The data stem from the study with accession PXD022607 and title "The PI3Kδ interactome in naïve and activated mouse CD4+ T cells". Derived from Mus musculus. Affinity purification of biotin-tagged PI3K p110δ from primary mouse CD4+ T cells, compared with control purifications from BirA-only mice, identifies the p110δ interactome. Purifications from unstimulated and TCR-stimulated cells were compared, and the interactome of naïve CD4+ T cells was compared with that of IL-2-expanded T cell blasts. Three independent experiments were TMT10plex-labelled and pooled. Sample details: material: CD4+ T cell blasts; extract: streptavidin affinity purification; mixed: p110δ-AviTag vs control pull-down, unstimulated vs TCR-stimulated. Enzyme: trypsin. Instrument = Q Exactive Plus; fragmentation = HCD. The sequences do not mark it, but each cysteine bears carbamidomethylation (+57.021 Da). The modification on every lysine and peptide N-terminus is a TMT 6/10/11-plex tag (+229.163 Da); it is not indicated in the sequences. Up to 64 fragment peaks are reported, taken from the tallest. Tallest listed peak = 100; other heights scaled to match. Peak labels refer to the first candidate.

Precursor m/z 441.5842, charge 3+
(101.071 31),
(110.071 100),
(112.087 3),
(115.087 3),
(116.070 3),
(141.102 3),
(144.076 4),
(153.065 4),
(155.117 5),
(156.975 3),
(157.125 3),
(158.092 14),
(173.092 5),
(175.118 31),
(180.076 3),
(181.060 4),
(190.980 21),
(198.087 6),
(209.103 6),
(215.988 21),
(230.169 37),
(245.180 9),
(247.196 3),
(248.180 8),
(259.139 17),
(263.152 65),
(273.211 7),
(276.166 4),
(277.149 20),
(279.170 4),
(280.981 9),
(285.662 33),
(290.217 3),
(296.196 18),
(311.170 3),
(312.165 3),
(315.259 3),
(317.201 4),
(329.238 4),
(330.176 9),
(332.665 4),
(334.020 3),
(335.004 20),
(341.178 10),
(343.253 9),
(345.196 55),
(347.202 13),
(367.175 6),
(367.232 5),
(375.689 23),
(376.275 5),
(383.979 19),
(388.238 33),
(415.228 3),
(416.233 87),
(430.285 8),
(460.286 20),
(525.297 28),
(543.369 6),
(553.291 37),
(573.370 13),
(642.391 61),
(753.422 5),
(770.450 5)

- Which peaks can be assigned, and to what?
  175.118: y1, 276.166: y2, 347.202: y3, 460.286: y4, 573.370: y5, 642.391: y6, 770.450: y7, 345.196: b1, 416.233: b2, 553.291: b3, 277.149: b3++, 341.178: b4++, 375.689: b5++, 158.092: y1-NH3, 259.139: y2-NH3, 330.176: y3-NH3, 753.422: y7-NH3, 332.665: b4-NH3++, 367.175: b5-NH3++, 317.201: a1, 388.238: a2, 525.297: a3, 173.092: internal AT, 180.076: internal QS(-18.01)-H2O, 198.087: internal QS(-18.01), 209.103: internal AH, 296.196: internal S(-18.01)LL, 311.170: internal QS(-18.01)L, 367.232: internal S(-18.01)LLA, 101.071: imm. Q, 110.071: imm. H, 112.087: imm. R-NH3, 230.169: tag ion

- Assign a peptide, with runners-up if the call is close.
  DAHQS(-18.01)LLATR 0.90

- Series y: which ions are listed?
  y1, y2, y3, y4, y5, y6 and y7.

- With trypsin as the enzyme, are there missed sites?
  No, none.

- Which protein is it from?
  Pyruvate carboxylase, mitochondrial (Pc, Q05920), residues 572 to 581; it is shared, with other genes numbering 1.